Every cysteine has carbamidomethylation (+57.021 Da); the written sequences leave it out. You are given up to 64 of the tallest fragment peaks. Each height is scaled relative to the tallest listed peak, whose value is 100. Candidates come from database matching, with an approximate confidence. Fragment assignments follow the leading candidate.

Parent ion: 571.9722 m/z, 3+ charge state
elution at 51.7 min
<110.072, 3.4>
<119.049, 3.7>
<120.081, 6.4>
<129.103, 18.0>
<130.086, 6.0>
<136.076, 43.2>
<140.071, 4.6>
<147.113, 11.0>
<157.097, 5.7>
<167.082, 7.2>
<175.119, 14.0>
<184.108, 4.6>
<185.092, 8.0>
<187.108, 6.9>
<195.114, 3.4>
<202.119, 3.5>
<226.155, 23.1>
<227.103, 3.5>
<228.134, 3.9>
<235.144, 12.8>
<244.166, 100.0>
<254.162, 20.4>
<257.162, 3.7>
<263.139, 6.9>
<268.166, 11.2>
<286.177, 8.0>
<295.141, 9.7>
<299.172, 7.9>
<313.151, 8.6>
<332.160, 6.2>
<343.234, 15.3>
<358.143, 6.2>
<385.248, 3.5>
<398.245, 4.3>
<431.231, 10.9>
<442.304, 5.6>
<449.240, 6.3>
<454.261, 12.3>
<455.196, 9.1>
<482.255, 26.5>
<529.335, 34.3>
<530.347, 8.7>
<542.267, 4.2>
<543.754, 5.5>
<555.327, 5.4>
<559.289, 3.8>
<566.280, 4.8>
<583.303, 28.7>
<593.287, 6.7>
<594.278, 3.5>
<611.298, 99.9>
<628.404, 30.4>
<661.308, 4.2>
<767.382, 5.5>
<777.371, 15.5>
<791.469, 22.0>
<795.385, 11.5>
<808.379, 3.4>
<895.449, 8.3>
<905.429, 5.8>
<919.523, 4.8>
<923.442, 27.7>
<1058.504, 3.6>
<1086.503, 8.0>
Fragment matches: y(2) = 244.166; b(5) = 611.298; imm Y = 136.076; y(5) = 529.335; y(6) = 628.404; a(5) = 583.303; b(8) = 923.442; b(4) = 482.255; y(2)-18 = 226.155; y(7) = 791.469; b(2) = 254.162; y(1)-18 = 129.103; b(7)-18 = 777.371; y(3) = 343.234; int YV-28 = 235.144; a(4) = 454.261; b(7) = 795.385; int VSV-18 = 268.166; y(1) = 147.113; int PSQ-18 = 295.141; int PPME = 455.196; int PSQ = 313.151; a(8) = 895.449; int VSV = 286.177; int PS = 185.092; b(9) = 1086.503; int PS-18 = 167.082; int YV = 263.139; int VS = 187.108; b(10)^2 = 593.287; int YVSV = 449.240; int PME = 358.143; y(1)-17 = 130.086; b(8)-18 = 905.429; int PS-28 = 157.097; y(4) = 442.304; a(7) = 767.382; b(9)^2 = 543.754; y(8) = 919.523; a(9) = 1058.504; int VSVV = 385.248; int EP = 227.103; int PP = 195.114
Likeliest peptide: RPPMEPSQYVSVVPK (almost certain)
Elemental formula: C77H124N20O22S
Theoretical neutral mass: 1712.8920 Da
Share of listed intensity explained: 86%
Cleavages seen: 11 of 14
Taxon: Homo sapiens
Residues whose order the peaks leave open: R1-P2, P3-M4, P6-S7

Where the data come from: The sample was sourced from Homo sapiens. Acquired with HCD fragmentation.